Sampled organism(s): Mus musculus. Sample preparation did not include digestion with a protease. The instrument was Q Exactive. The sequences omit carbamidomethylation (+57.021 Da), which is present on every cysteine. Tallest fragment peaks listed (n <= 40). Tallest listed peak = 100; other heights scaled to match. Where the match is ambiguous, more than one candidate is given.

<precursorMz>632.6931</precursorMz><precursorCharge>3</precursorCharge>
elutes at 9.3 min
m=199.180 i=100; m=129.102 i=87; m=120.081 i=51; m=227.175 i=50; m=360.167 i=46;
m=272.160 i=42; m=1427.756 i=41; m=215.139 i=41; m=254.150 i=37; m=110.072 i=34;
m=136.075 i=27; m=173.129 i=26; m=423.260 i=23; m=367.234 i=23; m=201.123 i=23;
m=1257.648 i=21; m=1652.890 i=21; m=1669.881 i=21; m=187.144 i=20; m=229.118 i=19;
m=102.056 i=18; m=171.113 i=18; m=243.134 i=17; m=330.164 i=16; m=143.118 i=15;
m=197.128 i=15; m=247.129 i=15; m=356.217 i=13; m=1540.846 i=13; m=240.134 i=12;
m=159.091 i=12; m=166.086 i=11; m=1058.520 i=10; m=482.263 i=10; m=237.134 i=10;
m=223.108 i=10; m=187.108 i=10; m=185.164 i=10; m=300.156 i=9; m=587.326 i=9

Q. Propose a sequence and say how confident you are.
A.
#1 LIEIGLAKDDQLKVHGF (confidence 0.99)

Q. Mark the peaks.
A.
* 199.18 = a2
* 120.08 = imm. F
* 227.18 = b2
* 360.17 = y3
* 1427.76 = y13
* 215.14 = int(IE-CO)
* 110.07 = imm. H
* 1257.65 = y11
* 1652.89 = y15-NH3
* 1669.88 = y15
* 102.06 = imm. E
* 171.11 = int(IG)
* 243.13 = int(IE)
* 143.12 = int(IG-CO)
* 356.22 = b3
* 1540.85 = y14
* 166.09 = y1
* 1058.52 = y9
* 237.13 = int(VH)
* 223.11 = y2
* 300.16 = int(EIG)
* 587.33 = y5

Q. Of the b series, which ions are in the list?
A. b2 and b3.

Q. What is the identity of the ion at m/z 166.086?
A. m/z 166.086 is identified as y1, representing the last residue (F), charge 1+.

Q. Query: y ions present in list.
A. y1, y2, y3, y5, y9, y11, y13, y14 and y15.

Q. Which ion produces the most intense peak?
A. m/z 199.180 represents a2, namely the first 2 residues (LI), charge 1+, minus CO.